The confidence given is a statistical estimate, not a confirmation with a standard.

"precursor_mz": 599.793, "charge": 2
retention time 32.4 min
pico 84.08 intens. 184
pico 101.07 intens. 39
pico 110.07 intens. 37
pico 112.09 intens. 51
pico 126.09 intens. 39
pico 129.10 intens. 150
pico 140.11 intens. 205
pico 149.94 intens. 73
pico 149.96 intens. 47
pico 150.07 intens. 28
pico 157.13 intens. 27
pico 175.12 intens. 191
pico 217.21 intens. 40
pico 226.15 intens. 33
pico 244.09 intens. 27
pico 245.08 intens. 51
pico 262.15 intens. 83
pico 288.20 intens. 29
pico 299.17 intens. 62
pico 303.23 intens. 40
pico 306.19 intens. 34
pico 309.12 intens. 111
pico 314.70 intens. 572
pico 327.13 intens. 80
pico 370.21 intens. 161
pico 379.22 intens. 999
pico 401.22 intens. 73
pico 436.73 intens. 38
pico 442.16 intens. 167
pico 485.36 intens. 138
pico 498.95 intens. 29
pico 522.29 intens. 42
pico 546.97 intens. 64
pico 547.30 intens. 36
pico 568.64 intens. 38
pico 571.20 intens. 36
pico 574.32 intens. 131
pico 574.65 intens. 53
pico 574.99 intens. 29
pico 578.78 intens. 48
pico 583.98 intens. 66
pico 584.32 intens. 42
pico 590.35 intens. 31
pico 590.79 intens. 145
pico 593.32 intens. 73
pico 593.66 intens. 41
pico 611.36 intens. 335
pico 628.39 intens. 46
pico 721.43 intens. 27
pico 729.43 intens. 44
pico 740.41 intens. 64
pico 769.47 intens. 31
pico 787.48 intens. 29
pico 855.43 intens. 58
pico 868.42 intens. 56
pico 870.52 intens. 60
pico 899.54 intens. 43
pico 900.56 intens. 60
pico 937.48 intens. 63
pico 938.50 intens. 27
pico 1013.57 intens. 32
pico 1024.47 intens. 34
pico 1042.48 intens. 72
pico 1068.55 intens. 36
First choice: [Gln->pyro-Glu]-QSQDEPLRSR 95%
Formula: C48H79N17O19
Calculated monoisotopic mass: 1197.5738 Da
Intensity explained: 58%
Cleavages seen: 5 of 9
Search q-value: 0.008
Organism: Homo sapiens
Measured neutral mass: 1197.571 Da
Order not shown by the fragments: Q1-Q3, P6-R8
Identified fragments: 101.07 = Q immonium; 112.09 = R-NH3 immonium; 175.12 = y1; 244.09 = internal-QD; 245.08 = internal-DE; 262.15 = y2; 306.19 = y5-NH3²⁺; 309.12 = b3-H2O; 314.70 = y5²⁺; 327.13 = b3; 370.21 = y6-H2O²⁺; 379.22 = y6²⁺; 401.22 = y3-NH3; 436.73 = y7²⁺; 442.16 = b4; 571.20 = b5; 590.79 = prec-H2O²⁺; 611.36 = y5-NH3; 628.39 = y5; 740.41 = y6-NH3; 855.43 = y7-NH3; 1024.47 = b9

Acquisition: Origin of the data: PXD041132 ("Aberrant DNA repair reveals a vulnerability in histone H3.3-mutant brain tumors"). Source species: Homo sapiens. Experimental condition: strain: U2OS; material: cells (histone gel bands from total extract). Proteins were digested with trypsin. Acquisition details: instrument Q Exactive HF, fragmentation HCD.